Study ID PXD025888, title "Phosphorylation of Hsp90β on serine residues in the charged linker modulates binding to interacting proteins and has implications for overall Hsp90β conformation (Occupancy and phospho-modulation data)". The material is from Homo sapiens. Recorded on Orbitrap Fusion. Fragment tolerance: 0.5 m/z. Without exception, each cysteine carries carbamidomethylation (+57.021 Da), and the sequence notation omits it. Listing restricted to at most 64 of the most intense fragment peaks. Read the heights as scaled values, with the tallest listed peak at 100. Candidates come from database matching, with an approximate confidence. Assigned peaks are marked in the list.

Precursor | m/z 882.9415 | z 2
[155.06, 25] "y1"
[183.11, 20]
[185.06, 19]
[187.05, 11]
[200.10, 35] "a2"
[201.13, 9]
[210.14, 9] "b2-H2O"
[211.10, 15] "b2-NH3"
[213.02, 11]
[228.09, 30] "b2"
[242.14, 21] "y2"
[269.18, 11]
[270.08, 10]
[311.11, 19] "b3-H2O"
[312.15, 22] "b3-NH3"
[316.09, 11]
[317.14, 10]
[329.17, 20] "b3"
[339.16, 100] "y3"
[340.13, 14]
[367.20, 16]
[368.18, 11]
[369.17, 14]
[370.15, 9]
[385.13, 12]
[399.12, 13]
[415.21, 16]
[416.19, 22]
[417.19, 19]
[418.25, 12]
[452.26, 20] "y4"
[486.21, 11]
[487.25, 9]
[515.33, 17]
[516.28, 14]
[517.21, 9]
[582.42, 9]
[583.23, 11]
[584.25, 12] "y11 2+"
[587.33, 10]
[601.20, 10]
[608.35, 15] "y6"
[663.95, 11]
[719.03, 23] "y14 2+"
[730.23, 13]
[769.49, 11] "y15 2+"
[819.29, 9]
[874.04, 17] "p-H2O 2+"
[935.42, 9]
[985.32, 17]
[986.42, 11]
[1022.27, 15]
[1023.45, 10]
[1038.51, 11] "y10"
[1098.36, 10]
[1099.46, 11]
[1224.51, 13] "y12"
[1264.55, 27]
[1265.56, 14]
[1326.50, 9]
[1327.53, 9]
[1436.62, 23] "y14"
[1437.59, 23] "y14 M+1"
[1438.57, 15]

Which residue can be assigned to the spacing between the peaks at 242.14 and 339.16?
Measured gap 97.02 versus residue mass 97.05: a match to proline (P).

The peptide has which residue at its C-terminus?
That is lysine (K).

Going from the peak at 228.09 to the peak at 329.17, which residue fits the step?
The residue matching the gap of 101.08 is threonine (T), residue mass 101.05.

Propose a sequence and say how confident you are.
QVTPDGESDEVGVIPSK[+8.0142] [secure, 99%]

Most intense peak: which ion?
m/z 339.16 is y3: the last 3 residues (PSK), charge 1+.

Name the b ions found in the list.
b2 and b3.

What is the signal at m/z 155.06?
The peak at m/z 155.06 comes from y1, that is, the last residue (K), charge 1+.

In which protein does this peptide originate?
Disks large homolog 1 (DLG1, Q12959), residues 628 to 644.